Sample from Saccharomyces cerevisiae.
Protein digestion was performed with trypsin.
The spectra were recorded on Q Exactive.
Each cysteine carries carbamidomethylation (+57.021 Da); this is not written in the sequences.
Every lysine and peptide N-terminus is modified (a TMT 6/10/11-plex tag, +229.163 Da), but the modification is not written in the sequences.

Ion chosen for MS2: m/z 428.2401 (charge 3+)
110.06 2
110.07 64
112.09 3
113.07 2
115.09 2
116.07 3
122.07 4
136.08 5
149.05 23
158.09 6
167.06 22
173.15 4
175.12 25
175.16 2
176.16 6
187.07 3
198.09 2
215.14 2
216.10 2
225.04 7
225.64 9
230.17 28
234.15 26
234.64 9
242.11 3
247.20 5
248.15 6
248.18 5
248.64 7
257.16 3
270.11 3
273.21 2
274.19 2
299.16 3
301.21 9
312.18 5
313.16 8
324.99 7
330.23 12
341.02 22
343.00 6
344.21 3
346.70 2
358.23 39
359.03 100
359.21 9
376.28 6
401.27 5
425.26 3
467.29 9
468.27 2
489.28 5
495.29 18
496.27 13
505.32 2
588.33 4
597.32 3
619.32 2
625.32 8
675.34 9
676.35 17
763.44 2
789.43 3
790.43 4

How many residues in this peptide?
It has 9 residues.

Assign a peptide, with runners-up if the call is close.
QHLGENTVR
Estimated probability: 0.99

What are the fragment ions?
Imm-H (110.07), Imm-R-NH3 (112.09), y1-NH3 (158.09), y1 (175.12), intact tag (230.17), b2++ (248.15), y2-NH3 (257.16), y2 (274.19), a1 (330.23), b1 (358.23), a2 (467.29), y4 (489.28), b2 (495.29), y6 (675.34)

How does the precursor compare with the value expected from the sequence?
The theoretical m/z is 428.2404, which gives an error of -0.6 ppm.

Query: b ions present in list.
b1 and b2.